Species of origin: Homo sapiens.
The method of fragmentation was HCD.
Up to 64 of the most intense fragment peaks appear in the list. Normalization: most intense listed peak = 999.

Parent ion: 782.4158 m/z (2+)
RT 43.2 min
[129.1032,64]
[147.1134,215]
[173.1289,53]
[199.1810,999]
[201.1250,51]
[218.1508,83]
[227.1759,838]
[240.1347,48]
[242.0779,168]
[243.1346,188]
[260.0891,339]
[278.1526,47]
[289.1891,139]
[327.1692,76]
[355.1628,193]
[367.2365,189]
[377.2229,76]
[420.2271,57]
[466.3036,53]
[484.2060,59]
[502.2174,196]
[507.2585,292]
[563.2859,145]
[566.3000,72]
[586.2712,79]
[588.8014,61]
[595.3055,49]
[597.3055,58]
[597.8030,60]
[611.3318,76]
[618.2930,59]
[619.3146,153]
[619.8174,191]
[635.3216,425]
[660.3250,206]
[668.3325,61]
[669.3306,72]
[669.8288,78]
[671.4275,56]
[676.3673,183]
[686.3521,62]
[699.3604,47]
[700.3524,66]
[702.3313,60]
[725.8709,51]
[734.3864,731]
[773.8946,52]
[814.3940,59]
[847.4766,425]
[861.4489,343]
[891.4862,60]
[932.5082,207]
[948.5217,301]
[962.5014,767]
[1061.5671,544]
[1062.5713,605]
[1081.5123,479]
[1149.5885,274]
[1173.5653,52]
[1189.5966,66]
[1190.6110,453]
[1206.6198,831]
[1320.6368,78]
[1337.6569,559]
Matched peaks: 129.1032 = y1-H2O | 147.1134 = y1 | 199.1810 = a2 | 201.1250 = y2-NH3 | 218.1508 = y2 | 227.1759 = b2 | 289.1891 = y3 | 420.2271 = y4 | 507.2585 = y5 | 566.3000 = y11-H2O++ | 595.3055 = y12-NH3++ | 618.2930 = y6-NH3 | 635.3216 = y6 | 660.3250 = y13-H2O++ | 669.3306 = y13++ | 669.8288 = y13++ M+1 | 699.3604 = b7-H2O | 725.8709 = y14++ | 734.3864 = y7 | 773.8946 = precursor-NH3++ | 847.4766 = y8 | 948.5217 = y9 | 1062.5713 = y10 | 1149.5885 = y11 | 1189.5966 = y12-NH3 | 1206.6198 = y12 | 1320.6368 = y13-NH3 | 1337.6569 = y13
Peptide: LLMGSNTIVQSMAAK
Assignment confidence: firm, 99%
Competing matches: n/a
Mods: none | Elemental formula: C66H118N18O21S2 | Error: +0.6 ppm | Matched intensity: 56% | Cleavages seen: 14 of 14 | Taxon: Homo sapiens | Precursor neutral mass: 1562.817 Da
Likely also present: DGSLEVTGQLGEVMK (2+, m/z 781.89): 260.0891 = b3 | 278.1526 = y2 | 377.2229 = y3 | 502.2174 = b5 | 563.2859 = y5 | 676.3673 = y6 | 702.3313 = b7 | 861.4489 = y8 | 962.5014 = y9 | 1061.5671 = y10 | 1190.6110 = y11